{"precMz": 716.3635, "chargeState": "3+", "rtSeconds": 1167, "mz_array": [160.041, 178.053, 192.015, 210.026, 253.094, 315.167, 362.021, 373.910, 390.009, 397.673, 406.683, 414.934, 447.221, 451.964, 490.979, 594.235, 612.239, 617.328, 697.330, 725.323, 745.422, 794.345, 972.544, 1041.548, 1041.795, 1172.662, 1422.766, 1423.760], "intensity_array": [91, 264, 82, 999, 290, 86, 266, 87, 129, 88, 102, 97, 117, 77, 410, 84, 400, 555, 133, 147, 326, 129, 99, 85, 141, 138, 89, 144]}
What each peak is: 253.094 [b2] | 315.167 [int(SNI)] | 397.673 [b8-H2O^2] | 406.683 [b8^2] | 447.221 [y4] | 612.239 [b6] | 617.328 [y6] | 697.330 [a7] | 725.323 [b7] | 745.422 [y7] | 794.345 [b8-H2O] | 972.544 [y9] | 1172.662 [y11] | 1422.766 [y13] | 1423.760 [y13 M+1]
Matches:
#1 HDSASNISYSLNIKGLGNEK [high, 90%]
PTMs: none | Calculated mass: 2146.0655 Da | Mass error: +1.5 ppm | Intensity explained: 50% | Backbone bonds with an ion: 9 of 19 | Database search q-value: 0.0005 | Order not shown by the fragments: H1-D2, S3-N6, S10-L11, N12-I13, G15-L16, G17-K20

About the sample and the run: The proteins had been digested by trypsin. The instrument in this experiment was Q Exactive HF; ions were fragmented by HCD.